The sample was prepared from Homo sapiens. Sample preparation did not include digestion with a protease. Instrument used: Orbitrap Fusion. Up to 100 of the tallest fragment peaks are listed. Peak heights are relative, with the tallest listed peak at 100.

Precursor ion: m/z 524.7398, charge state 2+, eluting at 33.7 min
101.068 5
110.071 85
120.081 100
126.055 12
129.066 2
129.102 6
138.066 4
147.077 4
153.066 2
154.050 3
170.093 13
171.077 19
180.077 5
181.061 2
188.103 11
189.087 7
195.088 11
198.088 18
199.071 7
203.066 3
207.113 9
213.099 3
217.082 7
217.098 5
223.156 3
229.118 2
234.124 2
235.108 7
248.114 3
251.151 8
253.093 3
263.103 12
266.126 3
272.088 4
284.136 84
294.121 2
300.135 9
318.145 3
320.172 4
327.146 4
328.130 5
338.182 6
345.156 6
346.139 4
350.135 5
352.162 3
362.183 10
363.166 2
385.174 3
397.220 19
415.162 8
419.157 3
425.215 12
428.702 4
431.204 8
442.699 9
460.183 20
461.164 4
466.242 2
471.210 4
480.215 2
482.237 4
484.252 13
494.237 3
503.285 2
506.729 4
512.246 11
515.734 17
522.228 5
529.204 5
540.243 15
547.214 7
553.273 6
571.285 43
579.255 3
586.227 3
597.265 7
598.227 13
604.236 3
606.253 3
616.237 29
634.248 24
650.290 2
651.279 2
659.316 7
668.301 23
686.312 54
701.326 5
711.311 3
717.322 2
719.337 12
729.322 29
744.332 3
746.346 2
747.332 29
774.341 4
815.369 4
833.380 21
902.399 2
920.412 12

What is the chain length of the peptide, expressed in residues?
Length: 10 residues.

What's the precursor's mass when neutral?
Mass (neutral) 1047.465 Da, computed as (m/z − 1.00728) × 2.

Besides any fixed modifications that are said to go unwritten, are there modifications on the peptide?
Negative.

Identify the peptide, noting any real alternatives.
QSFDSSLHGA
Reliability: firm

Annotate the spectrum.
imm(H) 110.071
imm(F) 120.081
y2-H2O 129.066
y2 147.077
a2 188.103
int HG 195.088
b2-H2O 198.088
b2-NH3 199.071
int DS 203.066
int SF-CO 207.113
int SF-H2O 217.098
int LH-CO 223.156
int SF 235.108
int LH 251.151
int FD 263.103
y3-H2O 266.126
y3 284.136
int SLH-H2O 320.172
int SLH 338.182
b3-H2O 345.156
b3-NH3 346.139
int SFD 350.135
b3 363.166
y4 397.220
int SSLH 425.215
b8-H2O^2 442.699
b4-H2O 460.183
b4-NH3 461.164
y5-H2O 466.242
b9-H2O^2 471.210
b9^2 480.215
y5 484.252
parent-H2O^2 515.734
b5-H2O 547.214
y6-H2O 553.273
y6 571.285
b6-H2O 634.248
y7-H2O 668.301
y7 686.312
b7-H2O 747.332
y8-H2O 815.369
y8 833.380
b8 902.399
y9 920.412

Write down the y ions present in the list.
y2, y3, y4, y5, y6, y7, y8 and y9.